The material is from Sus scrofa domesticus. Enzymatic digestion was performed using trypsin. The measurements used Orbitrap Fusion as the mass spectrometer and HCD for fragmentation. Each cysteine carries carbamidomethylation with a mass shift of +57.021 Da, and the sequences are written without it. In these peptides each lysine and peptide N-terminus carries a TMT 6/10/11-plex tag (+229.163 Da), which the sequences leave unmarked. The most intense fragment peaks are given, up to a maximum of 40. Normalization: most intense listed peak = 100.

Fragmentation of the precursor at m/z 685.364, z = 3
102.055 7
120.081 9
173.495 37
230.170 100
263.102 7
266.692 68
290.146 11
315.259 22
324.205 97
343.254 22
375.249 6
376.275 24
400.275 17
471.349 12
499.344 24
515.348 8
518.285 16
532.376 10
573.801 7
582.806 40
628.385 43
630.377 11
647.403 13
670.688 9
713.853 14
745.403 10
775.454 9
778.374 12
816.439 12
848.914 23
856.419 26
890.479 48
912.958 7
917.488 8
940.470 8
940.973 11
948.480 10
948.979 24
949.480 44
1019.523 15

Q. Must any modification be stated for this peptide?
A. None.

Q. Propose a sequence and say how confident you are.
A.
1. LGVEFDETTADDRK - confident

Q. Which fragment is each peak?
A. 230.170 is whole tag; 324.205 is y3^2; 266.692 is y2^2; 890.479 is b6; 628.385 is b4; 582.806 is y8^2; 856.419 is y13^2; 499.344 is b3; 376.275 is y1; 343.254 is b1; 315.259 is a1; 400.275 is b2; 518.285 is y7^2; 1019.523 is b7; 713.853 is y10^2; 647.403 is y3; 816.439 is y5-NH3; 471.349 is a3; 778.374 is y11^2; 630.377 is y3-NH3; 745.403 is y4-NH3; 532.376 is y2; 120.081 is F immonium; 775.454 is b5; 515.348 is y2-NH3; 917.488 is y6-NH3; 263.102 is int FD; 102.055 is E immonium; 573.801 is y8-H2O^2

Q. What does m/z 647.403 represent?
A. The ion y3 gives the peak at m/z 647.403; it corresponds to the last 3 residues (DRK), charge 1+.

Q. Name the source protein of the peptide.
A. Fatty acid-binding protein, heart (FABP3, O02772), residues 67 to 80; the same sequence is also encoded elsewhere (other genes: 7).

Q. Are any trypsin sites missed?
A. n = 1; after R13.